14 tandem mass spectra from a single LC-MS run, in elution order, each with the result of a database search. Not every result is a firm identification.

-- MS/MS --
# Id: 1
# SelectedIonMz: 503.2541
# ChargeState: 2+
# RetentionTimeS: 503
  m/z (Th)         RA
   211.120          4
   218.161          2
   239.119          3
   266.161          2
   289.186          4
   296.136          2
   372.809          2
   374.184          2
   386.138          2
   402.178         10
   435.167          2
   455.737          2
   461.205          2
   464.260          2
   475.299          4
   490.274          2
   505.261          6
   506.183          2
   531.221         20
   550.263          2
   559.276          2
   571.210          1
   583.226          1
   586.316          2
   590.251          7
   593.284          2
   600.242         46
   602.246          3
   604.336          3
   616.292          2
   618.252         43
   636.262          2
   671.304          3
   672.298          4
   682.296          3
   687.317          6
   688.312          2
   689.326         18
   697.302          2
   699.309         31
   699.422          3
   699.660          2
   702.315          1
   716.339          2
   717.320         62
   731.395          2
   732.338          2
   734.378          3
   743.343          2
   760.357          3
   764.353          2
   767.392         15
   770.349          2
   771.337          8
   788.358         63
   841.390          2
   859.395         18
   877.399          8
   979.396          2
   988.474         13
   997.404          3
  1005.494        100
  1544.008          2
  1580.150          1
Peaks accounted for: -
Interpretation: no reliable match
Measured neutral mass: 1004.494 Da

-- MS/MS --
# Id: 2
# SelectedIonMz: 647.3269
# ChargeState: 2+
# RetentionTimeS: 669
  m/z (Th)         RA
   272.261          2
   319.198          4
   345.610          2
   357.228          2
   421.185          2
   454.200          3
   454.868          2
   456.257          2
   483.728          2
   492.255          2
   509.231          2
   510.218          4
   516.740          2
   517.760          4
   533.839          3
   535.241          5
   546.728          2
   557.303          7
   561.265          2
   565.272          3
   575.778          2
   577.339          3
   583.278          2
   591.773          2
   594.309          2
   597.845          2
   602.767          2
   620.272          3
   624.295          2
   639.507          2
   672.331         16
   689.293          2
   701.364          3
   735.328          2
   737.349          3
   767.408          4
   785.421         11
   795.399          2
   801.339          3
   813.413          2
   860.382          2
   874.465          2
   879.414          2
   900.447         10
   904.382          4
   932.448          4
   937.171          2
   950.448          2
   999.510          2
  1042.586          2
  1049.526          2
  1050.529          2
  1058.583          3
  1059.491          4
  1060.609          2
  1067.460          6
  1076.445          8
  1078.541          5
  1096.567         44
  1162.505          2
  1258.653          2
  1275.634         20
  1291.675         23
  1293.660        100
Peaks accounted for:
| m/z | ion |
|---|---|
| 319.198 | y(3) |
| 456.257 | y(4) |
| 509.231 | b(5) |
| 557.303 | y(5) |
| 565.272 | b(11)-H2O 2+ |
| 672.331 | y(6) |
| 737.349 | b(7) |
| 767.408 | y(7)-H2O |
| 785.421 | y(7) |
| 900.447 | y(8) |
| 999.510 | y(9) |
| 1059.491 | b(10)-NH3 |
| 1078.541 | y(10)-H2O |
| 1096.567 | y(10) |
Interpretation: QS(-18.01)PVDIDTHTAK (fairly confident, 85%); alternatively something unlisted (doubtful, 15%)
Explained intensity: 31% | Taxon: Homo sapiens | Measured neutral mass: 1292.639 Da

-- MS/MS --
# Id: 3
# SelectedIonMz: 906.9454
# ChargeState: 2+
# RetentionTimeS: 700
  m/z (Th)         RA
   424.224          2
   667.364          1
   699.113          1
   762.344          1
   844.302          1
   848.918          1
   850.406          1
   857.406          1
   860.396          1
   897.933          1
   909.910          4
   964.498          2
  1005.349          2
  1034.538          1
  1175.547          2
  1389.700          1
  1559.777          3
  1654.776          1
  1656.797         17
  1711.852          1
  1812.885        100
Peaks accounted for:
| m/z | ion |
|---|---|
| 424.224 | b(5) |
| 762.344 | b(9)-NH3 |
| 848.918 | y(20)-NH3 2+ |
| 850.406 | b(10) |
| 857.406 | y(20) 2+ |
| 897.933 | parent-H2O 2+ |
| 1034.538 | y(12) |
| 1389.700 | y(16) |
| 1559.777 | y(18) |
| 1656.797 | y(19) |
Interpretation: VGPP(+15.99)GPSGNAGPP(+15.99)GPP(+15.99)GPAGK (doubtful, 25%); alternatively something unlisted (leaning, 75%)
Measured neutral mass: 1811.876 Da

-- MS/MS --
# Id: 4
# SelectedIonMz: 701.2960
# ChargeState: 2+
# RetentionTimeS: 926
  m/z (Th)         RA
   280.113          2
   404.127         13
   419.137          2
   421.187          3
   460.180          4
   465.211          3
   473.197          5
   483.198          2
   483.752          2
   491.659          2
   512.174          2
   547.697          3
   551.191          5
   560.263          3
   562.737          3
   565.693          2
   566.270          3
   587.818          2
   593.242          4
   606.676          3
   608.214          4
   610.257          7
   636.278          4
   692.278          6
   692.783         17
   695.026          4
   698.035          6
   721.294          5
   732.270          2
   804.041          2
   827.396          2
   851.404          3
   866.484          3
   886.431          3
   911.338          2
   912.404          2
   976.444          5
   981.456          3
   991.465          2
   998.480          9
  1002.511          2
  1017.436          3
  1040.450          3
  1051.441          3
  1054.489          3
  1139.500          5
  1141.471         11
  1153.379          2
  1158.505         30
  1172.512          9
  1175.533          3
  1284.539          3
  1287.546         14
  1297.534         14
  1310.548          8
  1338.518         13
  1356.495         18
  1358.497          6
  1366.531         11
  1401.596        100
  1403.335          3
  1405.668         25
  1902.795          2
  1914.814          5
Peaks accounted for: -
Interpretation: no peptide assigned
Measured neutral mass: 1400.577 Da

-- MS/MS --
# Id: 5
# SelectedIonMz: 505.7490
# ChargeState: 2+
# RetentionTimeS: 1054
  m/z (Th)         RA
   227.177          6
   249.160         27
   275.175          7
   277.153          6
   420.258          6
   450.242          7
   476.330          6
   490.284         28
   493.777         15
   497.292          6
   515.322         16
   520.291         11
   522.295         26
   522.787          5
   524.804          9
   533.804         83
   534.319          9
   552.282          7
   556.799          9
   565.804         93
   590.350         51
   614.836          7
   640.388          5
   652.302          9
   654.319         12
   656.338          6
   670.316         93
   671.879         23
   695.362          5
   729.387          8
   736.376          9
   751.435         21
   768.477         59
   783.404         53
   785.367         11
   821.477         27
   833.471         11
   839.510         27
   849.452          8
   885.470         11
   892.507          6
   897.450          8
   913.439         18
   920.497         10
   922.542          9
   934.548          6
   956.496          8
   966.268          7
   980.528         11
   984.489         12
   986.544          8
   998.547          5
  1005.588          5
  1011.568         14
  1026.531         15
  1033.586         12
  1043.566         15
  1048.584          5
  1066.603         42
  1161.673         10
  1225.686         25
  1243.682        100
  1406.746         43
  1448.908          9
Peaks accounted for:
| m/z | ion |
|---|---|
| 652.302 | y(6)-H2O |
| 670.316 | y(6) |
| 783.404 | y(7) |
Interpretation: GGP(+15.99)ISFSSSR (tentative, 40%); alternatively something unlisted (tentative, 60%)
Measured neutral mass: 1009.483 Da

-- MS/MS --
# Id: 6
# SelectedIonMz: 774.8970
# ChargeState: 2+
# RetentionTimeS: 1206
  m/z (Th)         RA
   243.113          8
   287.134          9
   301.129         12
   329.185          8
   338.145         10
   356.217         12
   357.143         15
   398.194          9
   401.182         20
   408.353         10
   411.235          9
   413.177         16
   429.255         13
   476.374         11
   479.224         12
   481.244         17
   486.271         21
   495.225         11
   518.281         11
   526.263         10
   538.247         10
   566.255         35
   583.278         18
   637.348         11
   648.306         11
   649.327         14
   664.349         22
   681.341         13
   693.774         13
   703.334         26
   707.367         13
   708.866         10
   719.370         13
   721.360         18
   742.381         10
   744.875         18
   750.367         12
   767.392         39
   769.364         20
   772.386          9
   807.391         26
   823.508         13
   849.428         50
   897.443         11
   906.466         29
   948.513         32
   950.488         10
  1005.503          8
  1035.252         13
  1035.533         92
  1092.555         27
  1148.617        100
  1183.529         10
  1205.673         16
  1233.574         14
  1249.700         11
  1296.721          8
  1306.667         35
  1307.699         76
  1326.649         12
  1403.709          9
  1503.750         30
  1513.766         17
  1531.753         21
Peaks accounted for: -
Interpretation: unknown
Measured neutral mass: 1547.779 Da

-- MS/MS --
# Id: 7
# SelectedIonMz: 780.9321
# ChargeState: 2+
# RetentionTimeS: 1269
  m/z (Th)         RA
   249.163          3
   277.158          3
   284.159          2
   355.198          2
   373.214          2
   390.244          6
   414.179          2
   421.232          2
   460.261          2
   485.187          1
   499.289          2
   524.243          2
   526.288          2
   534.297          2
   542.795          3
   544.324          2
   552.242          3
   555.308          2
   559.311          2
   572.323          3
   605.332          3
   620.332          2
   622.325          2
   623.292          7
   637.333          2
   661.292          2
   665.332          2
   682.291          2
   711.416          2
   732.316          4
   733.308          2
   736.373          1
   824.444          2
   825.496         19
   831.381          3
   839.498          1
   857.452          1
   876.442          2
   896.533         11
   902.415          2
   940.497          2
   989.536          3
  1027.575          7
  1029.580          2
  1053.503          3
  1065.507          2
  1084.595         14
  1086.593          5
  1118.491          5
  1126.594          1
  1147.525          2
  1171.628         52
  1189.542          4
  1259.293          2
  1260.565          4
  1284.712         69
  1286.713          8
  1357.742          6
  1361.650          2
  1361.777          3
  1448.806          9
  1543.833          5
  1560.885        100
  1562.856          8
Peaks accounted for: -
Interpretation: not identified
Measured neutral mass: 1559.850 Da

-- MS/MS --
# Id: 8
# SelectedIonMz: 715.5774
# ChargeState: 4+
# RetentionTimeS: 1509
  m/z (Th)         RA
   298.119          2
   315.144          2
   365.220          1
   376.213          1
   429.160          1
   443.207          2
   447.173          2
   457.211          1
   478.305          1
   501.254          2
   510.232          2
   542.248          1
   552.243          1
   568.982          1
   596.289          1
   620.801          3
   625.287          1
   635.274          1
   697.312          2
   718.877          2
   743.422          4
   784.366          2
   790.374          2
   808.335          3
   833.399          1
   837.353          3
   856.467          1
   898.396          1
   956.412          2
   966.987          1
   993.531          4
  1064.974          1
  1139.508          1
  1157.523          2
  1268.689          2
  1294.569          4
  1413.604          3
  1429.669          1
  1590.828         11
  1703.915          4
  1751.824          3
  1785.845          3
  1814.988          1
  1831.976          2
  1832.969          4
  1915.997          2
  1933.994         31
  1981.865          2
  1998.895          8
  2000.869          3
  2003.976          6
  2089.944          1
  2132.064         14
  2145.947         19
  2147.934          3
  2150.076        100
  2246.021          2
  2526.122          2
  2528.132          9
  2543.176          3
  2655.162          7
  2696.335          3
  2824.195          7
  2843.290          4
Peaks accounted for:
| m/z | ion |
|---|---|
| 298.119 | b(2)-NH3 |
| 315.144 | b(2) |
| 376.213 | y(3) |
| 620.801 | y(10) 2+ |
| 790.374 | y(6) |
| 1064.974 | y(17)-NH3 2+ |
| 1294.569 | b(11) |
| 1751.824 | y(14) |
| 1981.865 | y(16)-NH3 |
| 1998.895 | y(16) |
| 2145.947 | y(17) |
| 2528.132 | y(21)-NH3 |
| 2655.162 | y(22)-H2O |
Interpretation: WQEGNVFSC(+57.02)SVMH(+57.02)EALHNHYTQK (doubtful, 25%); alternatively WQEGNVFSC(+57.02)SVM(+57.02)HEALHNHYTQK (doubtful, 10%); alternatively something unlisted (leaning, 65%)
Localization is not certain.
Measured neutral mass: 2858.280 Da

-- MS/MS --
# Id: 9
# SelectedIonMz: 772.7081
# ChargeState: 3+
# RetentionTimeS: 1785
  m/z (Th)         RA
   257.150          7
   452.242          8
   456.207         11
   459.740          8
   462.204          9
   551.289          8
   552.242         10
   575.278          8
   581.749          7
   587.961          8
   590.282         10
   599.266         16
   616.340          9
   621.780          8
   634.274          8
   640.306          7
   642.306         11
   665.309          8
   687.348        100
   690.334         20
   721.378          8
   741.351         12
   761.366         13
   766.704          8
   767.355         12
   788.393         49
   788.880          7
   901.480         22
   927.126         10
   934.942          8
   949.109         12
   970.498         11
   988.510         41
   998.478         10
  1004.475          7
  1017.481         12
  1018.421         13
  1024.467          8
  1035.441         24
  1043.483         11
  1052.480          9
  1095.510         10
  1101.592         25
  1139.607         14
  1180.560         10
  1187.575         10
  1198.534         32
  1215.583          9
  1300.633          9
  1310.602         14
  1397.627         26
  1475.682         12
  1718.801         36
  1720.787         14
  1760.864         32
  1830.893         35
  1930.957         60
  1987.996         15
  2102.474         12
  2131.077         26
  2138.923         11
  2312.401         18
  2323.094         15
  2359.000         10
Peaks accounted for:
| m/z | ion |
|---|---|
| 456.207 | internal TPEQ |
| 599.266 | b(11)-H2O 2+ |
| 687.348 | y(5) |
| 766.704 | parent-H2O 3+ |
| 788.393 | y(6) |
| 901.480 | y(7) |
| 970.498 | y(8)-H2O |
| 988.510 | y(8) |
| 1024.467 | a(10) |
| 1035.441 | b(10)-NH3 |
| 1052.480 | b(10) |
| 1101.592 | y(9) |
| 1310.602 | b(12)-H2O |
| 1397.627 | b(13)-H2O |
Interpretation: QSNN(+0.98)KYAASSYLSLTPEQWK (tentative, 45%); alternatively QSN(+0.98)NKYAASSYLSLTPEQWK (tentative, 40%); alternatively something unlisted (doubtful, 15%)
Localization is not certain.
Measured neutral mass: 2315.102 Da

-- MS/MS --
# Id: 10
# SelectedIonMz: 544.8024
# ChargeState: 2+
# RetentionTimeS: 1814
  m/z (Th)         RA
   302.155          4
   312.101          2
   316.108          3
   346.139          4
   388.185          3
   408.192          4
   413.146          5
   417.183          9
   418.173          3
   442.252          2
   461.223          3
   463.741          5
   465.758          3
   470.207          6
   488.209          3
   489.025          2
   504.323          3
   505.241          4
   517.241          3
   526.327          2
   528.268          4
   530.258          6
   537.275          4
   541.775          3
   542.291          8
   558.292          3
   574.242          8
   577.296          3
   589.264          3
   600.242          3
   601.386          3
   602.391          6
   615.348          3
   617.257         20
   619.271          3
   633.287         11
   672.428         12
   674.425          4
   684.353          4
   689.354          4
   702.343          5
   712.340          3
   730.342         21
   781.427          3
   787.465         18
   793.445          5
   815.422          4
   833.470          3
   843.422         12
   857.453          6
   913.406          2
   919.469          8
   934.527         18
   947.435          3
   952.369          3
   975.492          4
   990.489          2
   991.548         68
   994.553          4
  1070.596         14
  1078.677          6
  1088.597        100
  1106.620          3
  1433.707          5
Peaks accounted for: -
Interpretation: none found
Measured neutral mass: 1087.590 Da

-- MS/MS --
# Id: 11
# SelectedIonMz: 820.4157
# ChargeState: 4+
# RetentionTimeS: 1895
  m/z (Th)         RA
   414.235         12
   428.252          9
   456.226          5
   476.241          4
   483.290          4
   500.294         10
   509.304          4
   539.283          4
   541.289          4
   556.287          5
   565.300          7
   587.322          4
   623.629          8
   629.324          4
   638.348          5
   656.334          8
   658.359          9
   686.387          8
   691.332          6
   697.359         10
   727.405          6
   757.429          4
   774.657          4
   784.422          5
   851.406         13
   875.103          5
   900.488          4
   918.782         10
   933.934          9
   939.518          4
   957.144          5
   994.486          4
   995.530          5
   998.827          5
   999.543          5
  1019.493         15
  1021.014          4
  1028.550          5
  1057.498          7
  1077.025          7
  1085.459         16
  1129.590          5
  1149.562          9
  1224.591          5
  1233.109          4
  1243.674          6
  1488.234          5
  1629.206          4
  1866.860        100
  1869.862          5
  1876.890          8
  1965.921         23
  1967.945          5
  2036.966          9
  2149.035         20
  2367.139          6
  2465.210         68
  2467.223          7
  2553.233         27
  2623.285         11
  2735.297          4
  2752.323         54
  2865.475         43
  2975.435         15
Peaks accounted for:
| m/z | ion |
|---|---|
| 414.235 | b(4) |
| 428.252 | internal SVQL |
| 509.304 | b(5)-H2O |
| 638.348 | b(6)-H2O |
| 727.405 | b(7) |
| 875.103 | y(24) 3+ |
| 933.934 | y(16) 2+ |
| 1085.459 | y(9) |
| 1129.590 | b(11) |
| 1224.591 | y(22)-NH3 2+ |
| 1233.109 | y(22) 2+ |
| 1488.234 | y(27)-H2O 2+ |
| 1866.860 | y(16) |
| 1965.921 | y(17) |
| 2036.966 | y(18) |
| 2465.210 | y(22) |
| 2623.285 | y(24) |
| 2735.297 | y(25)-NH3 |
| 2752.323 | y(25) |
| 2975.435 | y(27)-H2O |
Interpretation: VSVQLEASPAFLAVPVEKEQAPHC(+57.02)IC(+57.02)AN(+0.98)GR (leaning, 80%); alternatively something unlisted (doubtful, 20%)
Measured neutral mass: 3277.634 Da

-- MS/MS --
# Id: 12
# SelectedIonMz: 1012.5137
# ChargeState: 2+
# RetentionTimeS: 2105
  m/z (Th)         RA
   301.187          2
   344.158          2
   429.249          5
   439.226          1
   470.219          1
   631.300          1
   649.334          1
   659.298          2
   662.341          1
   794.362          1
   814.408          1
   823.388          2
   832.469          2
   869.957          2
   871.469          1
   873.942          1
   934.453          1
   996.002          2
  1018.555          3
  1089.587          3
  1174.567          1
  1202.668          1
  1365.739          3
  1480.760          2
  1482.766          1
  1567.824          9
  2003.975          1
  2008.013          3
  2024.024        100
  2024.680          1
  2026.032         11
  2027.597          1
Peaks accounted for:
| m/z | ion |
|---|---|
| 301.187 | y(3) |
| 344.158 | b(4) |
| 439.226 | b(5)-H2O |
| 659.298 | b(7) |
| 832.469 | y(7) |
| 1018.555 | y(8) |
| 1089.587 | y(9) |
| 1174.567 | b(11)-H2O |
| 1202.668 | y(10) |
| 1365.739 | y(11) |
| 1480.760 | y(12) |
| 2024.024 | parent |
Interpretation: ASQGISN(+0.98)YLAWFQQKPGK (fairly confident, 90%)
Explained intensity: 72% | Taxon: Homo sapiens | Measured neutral mass: 2023.013 Da

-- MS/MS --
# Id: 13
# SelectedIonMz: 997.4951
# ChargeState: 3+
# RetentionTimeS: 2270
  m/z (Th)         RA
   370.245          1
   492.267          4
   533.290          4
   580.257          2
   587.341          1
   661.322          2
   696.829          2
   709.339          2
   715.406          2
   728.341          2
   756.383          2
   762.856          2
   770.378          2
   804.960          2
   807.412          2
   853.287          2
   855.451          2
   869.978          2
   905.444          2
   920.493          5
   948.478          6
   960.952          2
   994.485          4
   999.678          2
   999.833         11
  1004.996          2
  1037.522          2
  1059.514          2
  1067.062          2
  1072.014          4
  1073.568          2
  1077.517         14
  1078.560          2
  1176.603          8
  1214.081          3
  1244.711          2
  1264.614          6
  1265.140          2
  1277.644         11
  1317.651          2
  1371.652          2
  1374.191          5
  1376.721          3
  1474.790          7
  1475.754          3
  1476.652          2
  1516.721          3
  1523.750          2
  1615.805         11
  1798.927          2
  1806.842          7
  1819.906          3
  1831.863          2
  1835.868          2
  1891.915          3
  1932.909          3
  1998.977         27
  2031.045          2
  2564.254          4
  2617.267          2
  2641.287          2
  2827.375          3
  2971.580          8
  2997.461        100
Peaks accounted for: -
Interpretation: unassigned
Measured neutral mass: 2989.463 Da

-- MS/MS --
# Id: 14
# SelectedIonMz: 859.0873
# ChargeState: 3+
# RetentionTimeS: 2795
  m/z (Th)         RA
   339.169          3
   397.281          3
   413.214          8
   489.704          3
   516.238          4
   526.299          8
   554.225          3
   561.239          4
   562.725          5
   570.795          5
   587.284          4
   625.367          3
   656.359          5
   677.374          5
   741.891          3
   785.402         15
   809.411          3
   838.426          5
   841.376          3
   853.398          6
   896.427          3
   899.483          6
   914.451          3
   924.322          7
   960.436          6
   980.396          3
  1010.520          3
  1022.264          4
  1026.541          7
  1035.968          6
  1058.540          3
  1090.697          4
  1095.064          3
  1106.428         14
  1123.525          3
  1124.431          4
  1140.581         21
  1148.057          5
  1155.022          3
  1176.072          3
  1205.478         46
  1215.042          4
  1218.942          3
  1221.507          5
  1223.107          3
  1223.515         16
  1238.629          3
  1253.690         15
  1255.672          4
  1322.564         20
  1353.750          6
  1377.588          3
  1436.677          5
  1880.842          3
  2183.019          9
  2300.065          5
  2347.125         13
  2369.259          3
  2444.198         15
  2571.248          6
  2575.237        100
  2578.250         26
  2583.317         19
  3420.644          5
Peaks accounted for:
| m/z | ion |
|---|---|
| 413.214 | y(3) |
| 526.299 | y(4) |
| 570.795 | y(9) 2+ |
| 625.367 | y(5) |
| 785.402 | y(6) |
| 853.398 | parent-NH3 3+ |
| 899.483 | y(15)-NH3 2+ |
| 924.322 | b(7) |
| 1026.541 | y(8) |
| 1058.540 | y(17) 2+ |
| 1106.428 | b(9)-H2O |
| 1124.431 | b(9) |
| 1140.581 | y(9) |
| 1223.515 | b(10) |
| 1322.564 | b(11) |
| 2300.065 | b(19) |
| 2347.125 | y(19) |
| 2444.198 | y(20) |
| 2575.237 | parent |
Interpretation: MPC(+57.02)AED(+57.02)YLSVVLNQLC(+57.02)VLHEK (doubtful, 35%); alternatively MPC(+57.02)AE(+57.02)DYLSVVLNQLC(+57.02)VLHEK (doubtful, 35%); alternatively something unlisted (doubtful, 30%)
Localization is not certain.
Measured neutral mass: 2574.240 Da

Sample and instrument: The sample is from Homo sapiens. Digested with trypsin. For these measurements the instrument was maXis.